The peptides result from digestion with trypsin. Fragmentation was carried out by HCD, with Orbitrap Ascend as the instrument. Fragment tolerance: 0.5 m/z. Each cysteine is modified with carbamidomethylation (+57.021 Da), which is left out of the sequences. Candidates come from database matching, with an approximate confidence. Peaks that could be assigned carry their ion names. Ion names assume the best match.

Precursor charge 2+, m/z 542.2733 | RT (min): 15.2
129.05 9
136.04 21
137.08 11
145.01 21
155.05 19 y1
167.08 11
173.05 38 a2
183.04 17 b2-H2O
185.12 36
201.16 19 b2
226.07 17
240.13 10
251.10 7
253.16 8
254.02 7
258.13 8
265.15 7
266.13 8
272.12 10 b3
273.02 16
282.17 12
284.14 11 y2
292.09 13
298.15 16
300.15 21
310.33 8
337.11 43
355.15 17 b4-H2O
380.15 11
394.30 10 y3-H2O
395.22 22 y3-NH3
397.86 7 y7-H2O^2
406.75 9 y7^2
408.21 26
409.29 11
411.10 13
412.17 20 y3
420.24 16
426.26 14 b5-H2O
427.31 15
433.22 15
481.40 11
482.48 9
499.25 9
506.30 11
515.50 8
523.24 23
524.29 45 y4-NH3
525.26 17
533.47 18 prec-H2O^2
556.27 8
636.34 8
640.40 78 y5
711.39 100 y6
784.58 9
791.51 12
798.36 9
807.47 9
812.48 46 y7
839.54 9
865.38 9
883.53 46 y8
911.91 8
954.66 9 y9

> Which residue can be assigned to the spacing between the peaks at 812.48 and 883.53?
With a residue mass of 71.04, alanine (A) matches the gap of 71.05.

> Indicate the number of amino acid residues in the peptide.
Its length is 10 residues.

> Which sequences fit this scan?
EAATAVEQEK(+8.01), probability 99%

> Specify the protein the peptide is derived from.
BAG family molecular chaperone regulator 2 (BAG2, O95816), residues 44 to 53.

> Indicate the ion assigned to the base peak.
m/z 711.39: y6, the last 6 residues (AVEQEK), charge 1+.